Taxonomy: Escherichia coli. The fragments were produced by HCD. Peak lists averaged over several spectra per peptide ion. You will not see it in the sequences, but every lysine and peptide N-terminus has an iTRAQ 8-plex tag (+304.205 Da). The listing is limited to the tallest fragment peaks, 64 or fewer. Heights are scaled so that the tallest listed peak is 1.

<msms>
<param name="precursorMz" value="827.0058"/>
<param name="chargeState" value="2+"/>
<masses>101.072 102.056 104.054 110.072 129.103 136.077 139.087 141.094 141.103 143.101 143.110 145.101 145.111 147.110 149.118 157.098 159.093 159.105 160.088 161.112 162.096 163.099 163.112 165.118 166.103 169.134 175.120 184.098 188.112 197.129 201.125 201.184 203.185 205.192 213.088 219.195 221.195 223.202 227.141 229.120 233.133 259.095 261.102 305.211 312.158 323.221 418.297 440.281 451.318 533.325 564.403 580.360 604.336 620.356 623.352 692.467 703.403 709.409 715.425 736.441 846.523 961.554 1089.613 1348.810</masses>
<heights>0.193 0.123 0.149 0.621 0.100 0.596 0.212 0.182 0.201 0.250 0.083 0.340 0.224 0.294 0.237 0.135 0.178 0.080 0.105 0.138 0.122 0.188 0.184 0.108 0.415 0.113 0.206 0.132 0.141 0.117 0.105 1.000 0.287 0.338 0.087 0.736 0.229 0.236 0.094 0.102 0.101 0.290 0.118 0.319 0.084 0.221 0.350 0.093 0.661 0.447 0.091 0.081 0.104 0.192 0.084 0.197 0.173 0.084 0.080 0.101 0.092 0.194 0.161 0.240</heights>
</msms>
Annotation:
451.318 → y1 +K
564.403 → y2 +L
692.467 → y4 +GA
418.297 → b1 +L
533.325 → b2 +N[+0.9840]
620.356 → b3 +S
846.523 → b5 +LL
961.554 → b6 +D
1089.613 → b8 +GA
715.425 → b4-H2O
305.211 → intact tag
Sequence: LN[+0.9840]SLLDGALK, 0.99
PTMs: deamidation on N2; Molecular formula: C60[13C]14H129N17[15N]2O22; Bond coverage: 7 of 9; Species: Escherichia coli